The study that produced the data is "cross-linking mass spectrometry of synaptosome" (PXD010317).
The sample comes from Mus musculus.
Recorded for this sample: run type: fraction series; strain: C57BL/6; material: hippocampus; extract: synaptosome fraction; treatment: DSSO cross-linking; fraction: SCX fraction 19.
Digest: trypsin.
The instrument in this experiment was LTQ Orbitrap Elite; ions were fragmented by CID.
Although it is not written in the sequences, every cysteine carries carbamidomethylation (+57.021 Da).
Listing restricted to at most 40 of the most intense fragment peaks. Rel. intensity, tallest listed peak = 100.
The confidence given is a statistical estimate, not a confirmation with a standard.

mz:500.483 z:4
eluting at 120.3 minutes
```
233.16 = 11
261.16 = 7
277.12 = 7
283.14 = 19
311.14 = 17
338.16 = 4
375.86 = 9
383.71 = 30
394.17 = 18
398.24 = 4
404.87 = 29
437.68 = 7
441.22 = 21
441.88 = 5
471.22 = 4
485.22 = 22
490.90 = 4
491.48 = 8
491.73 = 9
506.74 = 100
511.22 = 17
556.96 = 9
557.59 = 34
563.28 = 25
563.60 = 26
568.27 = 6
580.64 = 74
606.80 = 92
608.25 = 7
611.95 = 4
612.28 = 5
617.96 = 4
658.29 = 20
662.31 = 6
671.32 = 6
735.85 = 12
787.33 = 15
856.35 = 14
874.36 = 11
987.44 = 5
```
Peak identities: 277.12 is int(EF); 283.14 is a2; 311.14 is b2; 338.16 is y8³⁺; 375.86 is y9³⁺; 383.71 is y6²⁺; 404.87 is y10³⁺; 441.22 is y7²⁺; 506.74 is y8²⁺; 511.22 is b4; 563.28 is y9²⁺; 563.60 is y14³⁺; 606.80 is y10²⁺; 617.96 is y15³⁺; 658.29 is b5; 662.31 is y11-H2O²⁺; 671.32 is y11²⁺; 735.85 is y12-H2O²⁺; 787.33 is b6; 856.35 is b7-H2O; 874.36 is b7; 987.44 is b8
Ranked matches:
  FYAEFESLMDPSRNHR (confidence 99%)
PTMs: none
Elemental formula: C88H127N25O27S
Monoisotopic mass: 1997.9054 Da
Protein match: Rap guanine nucleotide exchange factor 4 (Rapgef4, Q9EQZ6)
Protein's organism: Mus musculus
Order not fixed by the main ion series: A3-E4, P11-R16